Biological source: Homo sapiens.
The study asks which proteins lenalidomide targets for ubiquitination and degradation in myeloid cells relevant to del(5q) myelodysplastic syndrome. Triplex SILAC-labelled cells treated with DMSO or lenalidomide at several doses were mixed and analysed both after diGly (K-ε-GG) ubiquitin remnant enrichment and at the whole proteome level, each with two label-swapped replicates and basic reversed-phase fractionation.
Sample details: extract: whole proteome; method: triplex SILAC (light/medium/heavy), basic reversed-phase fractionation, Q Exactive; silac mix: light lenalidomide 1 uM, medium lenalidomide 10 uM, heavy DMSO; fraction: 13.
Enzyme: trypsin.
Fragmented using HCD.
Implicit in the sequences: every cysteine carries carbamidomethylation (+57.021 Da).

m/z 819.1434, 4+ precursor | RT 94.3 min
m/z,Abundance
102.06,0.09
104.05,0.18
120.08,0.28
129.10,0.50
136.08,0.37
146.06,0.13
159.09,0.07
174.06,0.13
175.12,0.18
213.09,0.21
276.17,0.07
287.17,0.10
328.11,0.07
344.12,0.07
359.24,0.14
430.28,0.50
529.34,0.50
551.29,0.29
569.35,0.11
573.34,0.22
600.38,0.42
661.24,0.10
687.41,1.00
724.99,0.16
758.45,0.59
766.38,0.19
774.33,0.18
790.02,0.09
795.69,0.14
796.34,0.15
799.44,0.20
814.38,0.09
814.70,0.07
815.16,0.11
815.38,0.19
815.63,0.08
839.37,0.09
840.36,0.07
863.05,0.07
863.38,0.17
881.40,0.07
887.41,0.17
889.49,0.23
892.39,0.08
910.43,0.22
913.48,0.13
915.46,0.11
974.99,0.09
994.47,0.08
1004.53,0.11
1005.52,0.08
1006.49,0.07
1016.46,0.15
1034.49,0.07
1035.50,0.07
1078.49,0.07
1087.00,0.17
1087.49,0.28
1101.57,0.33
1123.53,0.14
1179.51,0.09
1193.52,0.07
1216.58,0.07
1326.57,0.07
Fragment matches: 175.12 [y1] | 359.24 [y3] | 430.28 [y4] | 529.34 [y5] | 600.38 [y6] | 687.41 [y7] | 758.45 [y8] | 889.49 [y9] | 1004.53 [y10] | 1101.57 [y11] | 551.29 [y11^2] | 1216.58 [y12] | 910.43 [y17^2] | 174.06 [b1] | 661.24 [b5] | 774.33 [b6] | 887.41 [b7] | 1016.46 [b8] | 1179.51 [b9] | 1326.57 [b10] | 1087.00 [b17^2] | 724.99 [b17^3] | 795.69 [b19^3] | 839.37 [b20^3] | 863.05 [b21^3] | 892.39 [b14-NH3^2] | 1078.49 [b17-NH3^2] | 146.06 [a1] | 213.09 [internal DP] | 276.17 [internal FK] | 328.11 [internal DPD] | 344.12 [internal PDM] | 102.06 [Imm-E] | 104.05 [Imm-M] | 120.08 [Imm-F] | 136.08 [Imm-Y] | 863.38 [b21^3 isotope] | 1087.49 [b17^2 isotope]
Candidates: {"[Acetyl]-MDDKELIEYFKSQMKEDPDMASAVAAIR": "very strong, 99%"}
Modifications: acetylation on the N-terminus | Formula: C141H225N35O48S3 | Monoisotopic mass: 3272.5403 Da | Bond coverage: 19 of 27 | Precursor neutral mass: 3272.544 Da | Order not shown by the fragments: D2-E5, S12-E16, A26-I27